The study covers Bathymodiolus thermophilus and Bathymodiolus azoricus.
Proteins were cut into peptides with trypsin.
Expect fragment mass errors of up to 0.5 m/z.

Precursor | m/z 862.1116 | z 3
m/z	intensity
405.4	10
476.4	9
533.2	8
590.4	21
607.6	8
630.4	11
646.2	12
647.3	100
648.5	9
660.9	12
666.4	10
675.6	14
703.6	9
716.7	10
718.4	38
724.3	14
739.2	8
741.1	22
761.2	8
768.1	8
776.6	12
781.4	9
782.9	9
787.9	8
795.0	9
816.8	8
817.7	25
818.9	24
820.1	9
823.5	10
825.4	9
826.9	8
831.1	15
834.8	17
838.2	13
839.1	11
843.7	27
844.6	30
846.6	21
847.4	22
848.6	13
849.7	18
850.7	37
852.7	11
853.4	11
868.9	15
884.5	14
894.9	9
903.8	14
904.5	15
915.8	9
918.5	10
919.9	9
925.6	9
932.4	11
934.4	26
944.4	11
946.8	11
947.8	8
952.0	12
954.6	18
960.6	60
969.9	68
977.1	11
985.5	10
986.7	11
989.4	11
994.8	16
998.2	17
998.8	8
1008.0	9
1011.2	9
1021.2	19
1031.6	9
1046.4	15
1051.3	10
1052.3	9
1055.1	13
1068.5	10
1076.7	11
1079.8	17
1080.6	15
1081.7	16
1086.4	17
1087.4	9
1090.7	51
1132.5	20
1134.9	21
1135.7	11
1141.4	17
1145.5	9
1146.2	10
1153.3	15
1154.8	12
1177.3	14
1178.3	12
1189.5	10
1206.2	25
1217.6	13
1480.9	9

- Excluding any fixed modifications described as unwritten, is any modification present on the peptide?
  No modifications to list.

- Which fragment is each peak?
  405.4 is y3, 476.4 is y4, 590.4 is y5, 647.3 is y6, 718.4 is y7, 932.4 is y9, 1217.6 is y12, 716.7 is y14(2+), 816.8 is y16(2+), 1086.4 is y21(2+), 1480.9 is b14, 741.1 is b14(2+), 776.6 is b15(2+), 884.5 is b17(2+), 969.9 is b19(2+), 998.2 is b20(2+), 1055.1 is b21(2+), 1090.7 is b22(2+), 1141.4 is b23(2+), 960.6 is b19-18(2+), 648.5 is y6 M+1

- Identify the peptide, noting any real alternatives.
  AIQTTVHSDTVTIIATDVAGNATER
Certainty: 0.99